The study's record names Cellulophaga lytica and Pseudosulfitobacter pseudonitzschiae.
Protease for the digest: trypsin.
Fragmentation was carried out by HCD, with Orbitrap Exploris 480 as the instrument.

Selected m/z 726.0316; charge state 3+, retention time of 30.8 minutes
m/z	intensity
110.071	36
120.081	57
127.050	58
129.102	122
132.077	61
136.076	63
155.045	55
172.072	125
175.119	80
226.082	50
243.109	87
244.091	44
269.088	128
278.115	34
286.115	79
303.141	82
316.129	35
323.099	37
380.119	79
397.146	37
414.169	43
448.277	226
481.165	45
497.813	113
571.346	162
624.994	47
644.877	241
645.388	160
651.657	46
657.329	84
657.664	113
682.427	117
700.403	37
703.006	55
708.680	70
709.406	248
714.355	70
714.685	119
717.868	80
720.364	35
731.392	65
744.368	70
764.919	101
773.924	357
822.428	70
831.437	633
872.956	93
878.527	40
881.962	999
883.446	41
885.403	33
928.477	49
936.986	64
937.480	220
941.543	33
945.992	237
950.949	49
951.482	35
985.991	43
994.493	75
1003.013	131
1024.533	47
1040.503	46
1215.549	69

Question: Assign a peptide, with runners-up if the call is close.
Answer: GNNQTDEEFFVGRPVLPTR, 99%

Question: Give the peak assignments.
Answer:
y1 +R: 175.119
y6: 682.427
y8(2+) +GR: 448.277
y9(2+) +V: 497.813
y10(2+) +F: 571.346
y11(2+) +F: 644.877
y12(2+) +E: 709.406
y13(2+) +E: 773.924
y14(2+) +D: 831.437
y15(2+) +T: 881.962
y16(2+) +Q: 945.992
y17(2+) +N: 1003.013
b2 +GN: 172.072
b3 +N: 286.115
b4 +Q: 414.169
y8-NH3: 878.527
y12-H2O(2+): 700.403
y13-H2O(2+): 764.919
y14-H2O(2+): 822.428
y15-H2O(2+): 872.956
y16-H2O(2+): 936.986
y16-NH3(2+): 937.480
y17-NH3(2+): 994.493
b2-NH3: 155.045
b3-NH3: 269.088
b4-NH3: 397.146
int(NQ): 243.109
Imm-F: 120.081

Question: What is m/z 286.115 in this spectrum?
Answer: m/z 286.115 is assigned as b3, that is, the first 3 residues (GNN), charge 1+.

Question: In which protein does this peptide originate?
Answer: TonB-dependent receptor plug (Celly_0703, F0RBS1, Cellulophaga lytica), residues 837 to 855.

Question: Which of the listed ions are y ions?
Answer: y1, y6, y8, y9, y10, y11, y12, y13, y14, y15, y16 and y17.

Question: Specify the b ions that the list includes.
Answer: b2, b3 and b4.